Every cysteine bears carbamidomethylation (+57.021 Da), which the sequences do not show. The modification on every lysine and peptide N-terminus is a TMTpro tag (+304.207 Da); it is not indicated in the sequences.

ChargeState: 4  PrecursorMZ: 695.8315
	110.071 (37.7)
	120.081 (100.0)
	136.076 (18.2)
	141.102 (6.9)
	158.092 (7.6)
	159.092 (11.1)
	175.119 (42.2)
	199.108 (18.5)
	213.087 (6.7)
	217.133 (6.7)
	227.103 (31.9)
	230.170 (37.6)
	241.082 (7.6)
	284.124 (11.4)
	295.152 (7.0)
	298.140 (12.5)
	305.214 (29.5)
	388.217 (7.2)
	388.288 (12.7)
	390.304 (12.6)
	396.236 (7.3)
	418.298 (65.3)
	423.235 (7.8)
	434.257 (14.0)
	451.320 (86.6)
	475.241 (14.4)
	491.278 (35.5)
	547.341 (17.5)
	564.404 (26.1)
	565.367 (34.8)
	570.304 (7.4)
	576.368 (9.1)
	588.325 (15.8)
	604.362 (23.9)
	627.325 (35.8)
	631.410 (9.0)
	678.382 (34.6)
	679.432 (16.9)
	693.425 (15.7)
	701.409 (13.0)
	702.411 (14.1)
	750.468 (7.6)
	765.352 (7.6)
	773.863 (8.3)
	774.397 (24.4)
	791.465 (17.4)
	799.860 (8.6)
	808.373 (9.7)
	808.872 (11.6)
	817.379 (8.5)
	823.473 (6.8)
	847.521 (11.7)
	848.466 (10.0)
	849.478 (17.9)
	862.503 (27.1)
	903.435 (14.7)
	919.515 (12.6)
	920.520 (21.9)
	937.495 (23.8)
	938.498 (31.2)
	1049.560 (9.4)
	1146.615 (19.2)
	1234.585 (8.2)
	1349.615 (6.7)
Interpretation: EGLNGGGGGGSHFDSPFEFGFTFR
Confidence in the match: high, 99%
Next best: none in contention
PTMs: only the fixed ones | Theoretical neutral mass: 2779.2951 Da | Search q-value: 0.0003 | Organism: Homo sapiens | Precursor neutral mass: 2779.297 Da
Fragment ions: 110.071 is imm. H | 120.081 is imm. F | 158.092 is y1-NH3 | 175.119 is y1 | 305.214 is cleaved tag | 423.235 is y3 | 434.257 is b1 | 491.278 is b2 | 570.304 is y4 | 576.368 is a3 | 604.362 is b3 | 627.325 is y5 | 765.352 is b14-NH3^2 | 773.863 is b14^2 | 774.397 is y6 | 808.373 is b15-H2O^2 | 808.872 is b15-NH3^2 | 817.379 is b15^2 | 903.435 is y7 | 1234.585 is y10 | 1349.615 is y11
Likely interfering peptide: LEMIAMENPADLK [z=3] - 451.320 is y1 | 547.341 is b2 | 564.404 is y2 | 678.382 is b3 | 679.432 is y3 | 750.468 is y4 | 791.465 is b4 | 847.521 is y5 | 862.503 is b5

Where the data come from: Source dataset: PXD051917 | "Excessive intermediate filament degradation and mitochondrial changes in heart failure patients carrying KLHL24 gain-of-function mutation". Sample organism: Homo sapiens. The peptides result from digestion with trypsin. Precursors were fragmented using HCD; instrument: Orbitrap Exploris 480.